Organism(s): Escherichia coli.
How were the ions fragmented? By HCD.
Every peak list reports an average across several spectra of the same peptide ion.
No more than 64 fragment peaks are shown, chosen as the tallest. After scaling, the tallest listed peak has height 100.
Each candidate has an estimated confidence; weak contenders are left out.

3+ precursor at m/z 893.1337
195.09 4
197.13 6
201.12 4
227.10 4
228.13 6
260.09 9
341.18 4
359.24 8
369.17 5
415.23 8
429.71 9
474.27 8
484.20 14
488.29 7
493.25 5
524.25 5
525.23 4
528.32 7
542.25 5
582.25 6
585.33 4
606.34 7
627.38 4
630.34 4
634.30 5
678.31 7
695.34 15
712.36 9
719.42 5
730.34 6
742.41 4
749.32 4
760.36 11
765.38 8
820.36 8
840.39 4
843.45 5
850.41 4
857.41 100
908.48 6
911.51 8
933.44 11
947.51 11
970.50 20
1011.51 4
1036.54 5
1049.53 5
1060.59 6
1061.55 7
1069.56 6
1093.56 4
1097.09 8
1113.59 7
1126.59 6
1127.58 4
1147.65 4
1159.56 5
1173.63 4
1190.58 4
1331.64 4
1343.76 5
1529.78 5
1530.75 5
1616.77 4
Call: HGAN(+0.98)LILLDISPEIEKLADELC(+57.02)GR
Estimated confidence: very likely, 90%
Elemental formula: C116H193N31O39S
Explained intensity: 13%
Bond coverage: 7 of 23
Order taken from the database: H1-G2, A3-S11, P12-I14, E15-K16, E20-R24
Peak identities: y5 = 634.30; y6 = 749.32; y7 = 820.36; y8 = 933.44; y10 = 1190.58; y13^2 = 765.38; b2 = 195.09; y17-H2O^2 = 970.50